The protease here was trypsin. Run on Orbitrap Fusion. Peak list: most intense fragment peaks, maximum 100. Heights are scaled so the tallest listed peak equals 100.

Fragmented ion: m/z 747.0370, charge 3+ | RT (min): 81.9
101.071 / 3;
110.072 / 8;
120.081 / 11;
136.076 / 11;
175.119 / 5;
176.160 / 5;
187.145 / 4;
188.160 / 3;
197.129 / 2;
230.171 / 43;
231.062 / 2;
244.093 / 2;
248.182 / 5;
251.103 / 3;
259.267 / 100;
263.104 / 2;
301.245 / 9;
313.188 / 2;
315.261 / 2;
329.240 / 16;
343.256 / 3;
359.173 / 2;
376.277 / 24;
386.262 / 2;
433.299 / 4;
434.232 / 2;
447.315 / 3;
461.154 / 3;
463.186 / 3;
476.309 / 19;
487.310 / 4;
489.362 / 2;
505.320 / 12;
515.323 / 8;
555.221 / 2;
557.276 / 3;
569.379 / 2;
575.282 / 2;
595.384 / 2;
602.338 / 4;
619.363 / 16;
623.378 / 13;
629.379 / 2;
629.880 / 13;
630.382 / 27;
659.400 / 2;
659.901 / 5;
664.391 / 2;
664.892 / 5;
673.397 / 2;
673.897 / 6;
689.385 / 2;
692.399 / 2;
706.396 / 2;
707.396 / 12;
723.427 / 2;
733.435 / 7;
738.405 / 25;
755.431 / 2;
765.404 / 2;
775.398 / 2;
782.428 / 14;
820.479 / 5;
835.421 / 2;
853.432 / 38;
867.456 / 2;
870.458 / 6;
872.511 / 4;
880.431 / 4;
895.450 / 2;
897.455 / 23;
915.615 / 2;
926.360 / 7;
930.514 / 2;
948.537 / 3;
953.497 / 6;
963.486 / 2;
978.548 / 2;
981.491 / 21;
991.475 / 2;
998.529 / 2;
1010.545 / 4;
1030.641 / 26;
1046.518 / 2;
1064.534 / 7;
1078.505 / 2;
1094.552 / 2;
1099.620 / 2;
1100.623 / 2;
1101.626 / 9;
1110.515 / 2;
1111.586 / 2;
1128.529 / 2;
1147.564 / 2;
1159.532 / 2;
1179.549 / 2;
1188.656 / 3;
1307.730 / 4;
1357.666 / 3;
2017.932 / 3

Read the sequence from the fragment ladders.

Neutral precursor mass: 2238.089 Da, from m/z 747.0370 at charge 3+.

y series | from C-terminus | start H2O + H+ (19.018):
y1 376.277: +357.259 = K(+229.16)
y2 505.320: +129.043 = E
y3 619.363: +114.043 = N
y4 782.428: +163.065 = Y
y5 897.455: +115.027 = D
y6 1010.545: +113.090 = L/I
y7 1111.586: +101.041 = T
Remainder from the last y ion to MH+: 1127.51 = residues not identified by this step

Here is the b series, read from the N-terminus and starting from a proton (1.007):
b1 329.240: +328.233 = V with the terminal +229.16
b2 476.309: +147.069 = F
b3 623.378: +147.069 = F
b4 738.405: +115.027 = D
b5 853.432: +115.027 = D
b6 981.491: +128.059 = Q
b7 1128.529: +147.038 = M(+15.99)

With a calculated mass of 2238.092 Da, [+229.1629]-VFFDDQM[+15.9949]TIDYNEK[+229.1629] is the matched peptide. The ladders do not distinguish L from I.

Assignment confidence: confident
Peak labels: immonium Q at 101.071, immonium F at 120.081, immonium Y at 136.076, tag ion at 230.171, a1 at 301.245, b1 at 329.240, y1 at 376.277, b2 at 476.309, y2-H2O at 487.310, y2 at 505.320, a3 at 595.384, y3-NH3 at 602.338, y3 at 619.363, b3 at 623.378, b4 at 738.405, y4-NH3 at 765.404, y4 at 782.428, b5-H2O at 835.421, b5 at 853.432, y5-NH3 at 880.431, y5 at 897.455, a6 at 953.497, b6-H2O at 963.486, b6 at 981.491, y6 at 1010.545, b7-CH4SO at 1064.534, y7-NH3 at 1094.552, b7-H2O at 1110.515, y7 at 1111.586, b7 at 1128.529
Another precursor seems to contribute: [+229.1629]-YISNIQITSSESLGVEDR, charge 3, m/z 747.40; its peaks: y1 at 175.119, y5 at 575.282, b4 at 707.396, y7 at 775.398, b5 at 820.479, b6 at 948.537, y9 at 991.475, y10 at 1078.505, y11 at 1179.549